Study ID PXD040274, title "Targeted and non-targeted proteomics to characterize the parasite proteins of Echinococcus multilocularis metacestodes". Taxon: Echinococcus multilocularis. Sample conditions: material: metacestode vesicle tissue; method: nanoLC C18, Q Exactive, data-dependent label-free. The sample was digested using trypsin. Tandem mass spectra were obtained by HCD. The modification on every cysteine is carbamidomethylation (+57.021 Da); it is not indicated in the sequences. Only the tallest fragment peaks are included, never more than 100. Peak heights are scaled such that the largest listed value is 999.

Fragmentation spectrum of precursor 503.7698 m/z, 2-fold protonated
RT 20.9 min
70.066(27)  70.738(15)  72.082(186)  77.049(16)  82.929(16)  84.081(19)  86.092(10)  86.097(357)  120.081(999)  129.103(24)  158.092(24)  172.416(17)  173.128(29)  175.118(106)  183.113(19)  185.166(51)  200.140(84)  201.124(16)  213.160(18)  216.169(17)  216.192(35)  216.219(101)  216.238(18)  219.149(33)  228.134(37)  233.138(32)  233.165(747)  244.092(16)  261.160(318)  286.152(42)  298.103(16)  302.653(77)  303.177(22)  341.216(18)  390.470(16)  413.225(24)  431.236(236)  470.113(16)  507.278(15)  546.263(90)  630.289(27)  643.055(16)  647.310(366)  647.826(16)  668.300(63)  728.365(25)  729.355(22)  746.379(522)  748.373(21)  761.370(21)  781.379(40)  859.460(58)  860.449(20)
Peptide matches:
  FLVTDQQR, 0.99
Mods: none
Molecular formula: C44H71N13O14
Precursor error: +0.7 ppm
Share of listed intensity explained: 83%
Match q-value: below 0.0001
Protein: Enolase (EmuJ_000514200, A0A068Y6F2)
Residues: 82-89
Species: Echinococcus multilocularis
Order not fixed by the main ion series: none
Fragment ions: {"V immonium": 72.082, "L/I immonium": 86.097, "F immonium": 120.081, "y1-17": 158.092, "int VT-28": 173.128, "y1": 175.118, "int VT-18": 183.113, "int LV-28": 185.166, "int VT": 201.124, "int LV": 213.160, "a2": 233.165, "int DQ": 244.092, "b2": 261.160, "y2-17": 286.152, "y2": 303.177, "y3-18": 413.225, "y3": 431.236, "y4": 546.263, "y5-17": 630.289, "y5": 647.310, "y6-18": 728.365, "y6-17": 729.355, "y6": 746.379, "y7": 859.460}